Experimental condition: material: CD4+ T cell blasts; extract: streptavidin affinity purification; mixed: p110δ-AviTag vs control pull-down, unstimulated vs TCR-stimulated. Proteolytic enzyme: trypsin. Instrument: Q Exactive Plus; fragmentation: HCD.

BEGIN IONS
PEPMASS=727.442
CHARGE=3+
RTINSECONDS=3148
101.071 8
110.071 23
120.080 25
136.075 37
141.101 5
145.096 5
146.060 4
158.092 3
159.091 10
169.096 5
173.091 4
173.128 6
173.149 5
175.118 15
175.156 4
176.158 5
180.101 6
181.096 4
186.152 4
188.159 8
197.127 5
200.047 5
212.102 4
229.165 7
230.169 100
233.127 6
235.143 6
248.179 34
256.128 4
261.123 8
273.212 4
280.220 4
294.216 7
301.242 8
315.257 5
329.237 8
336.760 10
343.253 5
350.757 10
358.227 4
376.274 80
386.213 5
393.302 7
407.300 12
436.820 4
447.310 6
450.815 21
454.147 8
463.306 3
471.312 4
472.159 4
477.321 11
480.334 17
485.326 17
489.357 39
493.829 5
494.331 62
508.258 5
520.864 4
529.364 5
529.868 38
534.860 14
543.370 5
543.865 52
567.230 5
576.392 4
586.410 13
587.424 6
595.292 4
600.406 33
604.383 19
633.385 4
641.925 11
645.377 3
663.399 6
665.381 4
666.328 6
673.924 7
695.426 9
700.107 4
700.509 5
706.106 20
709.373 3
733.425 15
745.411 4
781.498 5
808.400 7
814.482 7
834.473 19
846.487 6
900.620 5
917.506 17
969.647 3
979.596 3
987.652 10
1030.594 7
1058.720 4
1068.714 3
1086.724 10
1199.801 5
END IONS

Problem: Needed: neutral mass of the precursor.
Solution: A neutral mass of 2179.304 Da follows from (m/z − 1.00728) × 3.

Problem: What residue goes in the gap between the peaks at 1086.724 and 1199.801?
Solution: Difference 113.077, in line with leucine or isoleucine (L/I) (residue mass 113.084).

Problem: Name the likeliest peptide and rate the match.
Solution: [TMT6plex]-K[TMT6plex]IISSVIM[Oxidation]TEDIK[TMT6plex], 99%

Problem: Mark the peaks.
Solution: cleaved tag 230.169; b1(2+) 294.216; b2(2+) 350.757; y1 376.274; b3(2+) 407.300; b4(2+) 450.815; b5-H2O(2+) 485.326; y2 489.357; b5(2+) 494.331; b6-H2O(2+) 534.860; b6(2+) 543.865; b1 587.424; b7(2+) 600.406; y3 604.383; b8(2+) 673.924; b2 700.509; precursor-CH4SO(3+) 706.106; y4 733.425; y5 834.473; b11(2+) 846.487; b4 900.620; y6-CH4SO 917.506; b5-H2O 969.647; b5 987.652; y7-CH4SO 1030.594; b6-H2O 1068.714; b6 1086.724; b7 1199.801

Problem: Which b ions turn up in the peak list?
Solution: b1, b2, b3, b4, b5, b6, b7, b8 and b11.

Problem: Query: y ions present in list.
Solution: y1, y2, y3, y4 and y5.